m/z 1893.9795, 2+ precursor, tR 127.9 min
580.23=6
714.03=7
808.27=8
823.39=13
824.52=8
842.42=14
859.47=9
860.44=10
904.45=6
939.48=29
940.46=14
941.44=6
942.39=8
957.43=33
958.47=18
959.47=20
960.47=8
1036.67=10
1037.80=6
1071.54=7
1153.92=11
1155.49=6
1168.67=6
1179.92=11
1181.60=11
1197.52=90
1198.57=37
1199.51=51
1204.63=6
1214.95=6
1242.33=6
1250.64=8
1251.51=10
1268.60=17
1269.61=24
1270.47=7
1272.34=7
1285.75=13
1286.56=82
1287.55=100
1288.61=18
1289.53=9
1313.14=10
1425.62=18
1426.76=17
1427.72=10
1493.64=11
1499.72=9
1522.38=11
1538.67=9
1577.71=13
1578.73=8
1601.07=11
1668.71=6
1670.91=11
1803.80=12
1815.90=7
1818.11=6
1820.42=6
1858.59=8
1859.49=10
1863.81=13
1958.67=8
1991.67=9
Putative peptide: R(+10)LNSK(+8)PQDLTDAYGPPSNFLEIDIFNPQTVGVGR(+10) 0.90
Modifications: a heavy SILAC label on R1, a heavy SILAC label on K5 and a heavy SILAC label on R34
Chemical formula: C149[13C]18H260N36[15N]10O53
Calculated mass: 3785.9371 Da
Bonds covered: 7 of 33
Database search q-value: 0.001
Protein: Sorting nexin-12 (SNX12, Q9UMY4)
Protein's organism: Homo sapiens
Neutral mass: 3785.944 Da
Order taken from the database: R1-Q7, L9-D11, A12-G14, P15-E21, I22-D23, I24-N26, P27-R34
Interpreted peaks: 1197.52 is y11; 1286.56 is b11; 1198.57 is y11+i; 957.43 is b8; 939.48 is b8-18; 1269.61 is b11-17; 1425.62 is y13; 958.47 is b8+i; 1268.60 is b11-18; 1426.76 is y13+i; 842.42 is b7; 823.39 is y8; 1577.71 is b14; 1181.60 is b21^2; 1251.51 is y23^2; 1578.73 is b14+i; 1270.47 is b11-17+i; 580.23 is y6-18

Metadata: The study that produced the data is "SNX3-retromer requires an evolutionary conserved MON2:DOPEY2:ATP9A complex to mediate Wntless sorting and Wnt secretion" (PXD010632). Source organism: Homo sapiens. Conditions of this sample: strain: RPE-1; material: cell lysate; extract: GFP nanotrap immunoprecipitation; silac channels: GFP (light), GFP-SNX3 (medium), GFP-SNX12 (heavy). Proteins were digested with trypsin. Tandem mass spectra were obtained on LTQ Orbitrap Velos by means of CID fragmentation. MS2 resolution: low (0.5 m/z tolerance).